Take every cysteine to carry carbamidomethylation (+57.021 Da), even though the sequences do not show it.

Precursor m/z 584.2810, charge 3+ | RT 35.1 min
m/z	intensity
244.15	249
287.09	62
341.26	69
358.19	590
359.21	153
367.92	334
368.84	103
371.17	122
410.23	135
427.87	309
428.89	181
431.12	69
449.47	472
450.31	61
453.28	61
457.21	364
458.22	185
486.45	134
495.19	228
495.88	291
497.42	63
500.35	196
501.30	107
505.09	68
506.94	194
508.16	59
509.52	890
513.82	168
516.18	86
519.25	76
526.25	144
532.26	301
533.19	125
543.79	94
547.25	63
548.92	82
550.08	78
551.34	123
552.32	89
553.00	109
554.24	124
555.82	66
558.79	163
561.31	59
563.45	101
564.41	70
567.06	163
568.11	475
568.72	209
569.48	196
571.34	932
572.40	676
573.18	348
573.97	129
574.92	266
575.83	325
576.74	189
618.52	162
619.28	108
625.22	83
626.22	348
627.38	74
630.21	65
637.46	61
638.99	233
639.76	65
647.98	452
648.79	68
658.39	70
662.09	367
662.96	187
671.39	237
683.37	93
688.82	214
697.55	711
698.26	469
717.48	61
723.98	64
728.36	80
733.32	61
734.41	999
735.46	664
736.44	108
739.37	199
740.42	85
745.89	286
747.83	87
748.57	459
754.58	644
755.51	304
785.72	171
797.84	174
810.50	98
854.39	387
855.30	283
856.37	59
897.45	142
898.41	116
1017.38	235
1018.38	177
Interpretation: SHTIEGGGDYYNVNPK
Conf.: secure
Could also be: none found
Chemical formula: C76H111N21O27; Monoisotopic mass: 1749.7958 Da; Error: +14.5 ppm; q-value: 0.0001
Annotated peaks:
- y6, 734.41
- y5, 571.34
- b10^2, 509.52
- b13^2, 697.55
- b14^2, 754.58
- y3, 358.19
- y7^2, 449.47
- b12^2, 647.98
- b9, 854.39
- y4, 457.21
- y6^2, 367.92
- b9^2, 427.87
- y2, 244.15
- b10, 1017.38
- b8, 739.37
- b10-H2O^2, 500.35
- y8^2, 506.94
- b10 M+1, 1018.38
- y3 M+1, 359.21
- y7, 897.45
- b8 M+1, 740.42
- b6, 625.22
- y3-NH3, 341.26

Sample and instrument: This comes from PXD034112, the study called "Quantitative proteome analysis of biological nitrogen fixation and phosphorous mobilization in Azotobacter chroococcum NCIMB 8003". Label-free quantitative proteomics of the free-living diazotroph Azotobacter chroococcum grown under nitrogen-fixing (diazotrophic) and/or phosphorus-mobilizing conditions. Cells were sampled at matched growth and consumption rates to compare proteome changes between conditions. The dataset was later reanalysed to test how statistical methods affect functional enrichment. Protein digestion was performed with trypsin. Peptides were fragmented with CID and the spectra were recorded on Orbitrap Fusion. Fragments were measured at unit resolution, so match them within 0.5 m/z.